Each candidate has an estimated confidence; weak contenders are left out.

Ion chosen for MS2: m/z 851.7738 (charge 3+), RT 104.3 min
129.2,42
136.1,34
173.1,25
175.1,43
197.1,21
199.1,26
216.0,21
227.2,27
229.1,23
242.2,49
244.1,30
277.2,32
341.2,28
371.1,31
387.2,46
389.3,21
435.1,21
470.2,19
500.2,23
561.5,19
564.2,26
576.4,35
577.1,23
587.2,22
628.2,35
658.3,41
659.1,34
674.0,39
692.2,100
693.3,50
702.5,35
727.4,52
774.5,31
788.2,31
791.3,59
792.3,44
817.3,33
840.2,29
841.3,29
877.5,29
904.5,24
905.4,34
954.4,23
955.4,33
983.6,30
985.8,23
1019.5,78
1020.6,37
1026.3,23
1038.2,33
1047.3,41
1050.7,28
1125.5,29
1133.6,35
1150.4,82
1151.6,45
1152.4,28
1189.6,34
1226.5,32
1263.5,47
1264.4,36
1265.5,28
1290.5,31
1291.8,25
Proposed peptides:
1. LQVEHPITECITGLDLVQEM[+15.9949]IR (very strong, 99%)
Theoretical neutral mass: 2552.2978 Da
Precursor mass error: +0.7 ppm
Share of listed intensity explained: 43%
Protein match: Propionyl-CoA carboxylase alpha chain, mitochondrial (pcca.L, A0A1L8HH71)
Species: Xenopus laevis
Neutral mass: 2552.300 Da
Order taken from the database: L1-Q2, H5-I7, T8-E9, G13-L14
Peak labels: 175.1 y(1) | 242.2 b(2) | 341.2 b(3) | 435.1 y(3) | 470.2 b(4) | 564.2 y(4) | 692.2 y(5) | 693.3 y(5) M+1 | 702.5 y(12)++ | 791.3 y(6) | 817.3 b(7) | 904.5 y(7) | 1019.5 y(8) | 1020.6 y(8) M+1 | 1047.3 b(9) | 1133.6 b(20)++ | 1150.4 b(10) | 1151.6 b(10) M+1 | 1189.6 y(10) | 1263.5 b(11) | 1264.4 b(11) M+1 | 1290.5 y(11)

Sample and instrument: Species of origin: Xenopus laevis. Sample details: material: egg extract; extract: biotinylated H3.3 N-terminal tail peptide pull-down, streptavidin beads. The digesting enzyme was trypsin. Data were collected with HCD fragmentation on Orbitrap Fusion. MS2 resolution: low (0.5 m/z tolerance).